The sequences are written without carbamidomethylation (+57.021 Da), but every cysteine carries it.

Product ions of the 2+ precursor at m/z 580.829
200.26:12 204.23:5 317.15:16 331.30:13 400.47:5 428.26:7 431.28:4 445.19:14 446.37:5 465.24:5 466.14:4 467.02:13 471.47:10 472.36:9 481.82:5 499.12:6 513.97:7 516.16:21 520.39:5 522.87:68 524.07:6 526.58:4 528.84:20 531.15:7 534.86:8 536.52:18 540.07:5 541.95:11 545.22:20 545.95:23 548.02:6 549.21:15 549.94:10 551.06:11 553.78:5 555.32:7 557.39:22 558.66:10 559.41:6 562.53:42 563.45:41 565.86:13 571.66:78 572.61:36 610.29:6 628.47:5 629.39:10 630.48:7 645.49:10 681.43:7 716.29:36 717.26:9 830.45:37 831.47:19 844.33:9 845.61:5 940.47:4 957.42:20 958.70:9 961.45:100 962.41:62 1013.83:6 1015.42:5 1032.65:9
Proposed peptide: AKMNSLAQLGK [99%]
Formula: C49H89N15O15S
Calculated mass: 1159.6383 Da
Bond coverage: 7 of 10
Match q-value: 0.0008
Protein match: Fructose-bisphosphate aldolase, glycosomal (ALD, P07752)
Taxon: Trypanosoma brucei
Order taken from the database: N4-S5, A7-Q8, G10-K11
Annotation: 317.15 -> y3; 516.16 -> y5; 629.39 -> y6; 830.45 -> y8; 961.45 -> y9; 545.22 -> y10++; 844.33 -> b8; 957.42 -> b9; 940.47 -> b9-NH3; 445.19 -> b4 or y4; 716.29 -> y7 or b7; 571.66 -> prec-H2O++; 831.47 -> y8 13C; 962.41 -> y9 13C

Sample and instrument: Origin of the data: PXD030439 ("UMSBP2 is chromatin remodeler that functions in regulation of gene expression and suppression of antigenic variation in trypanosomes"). Sample species: Trypanosoma brucei. Conditions of this sample: material: cell lysate; treatment: affinity pull-down with TbUMSBP2 bait; extract: high-salt eluate, SDS-PAGE gel band, tryptic digest. The sample was digested using trypsin. Spectra were acquired by CID fragmentation; the instrument was LTQ Orbitrap. The fragment scans are low resolution (about ±0.5 m/z).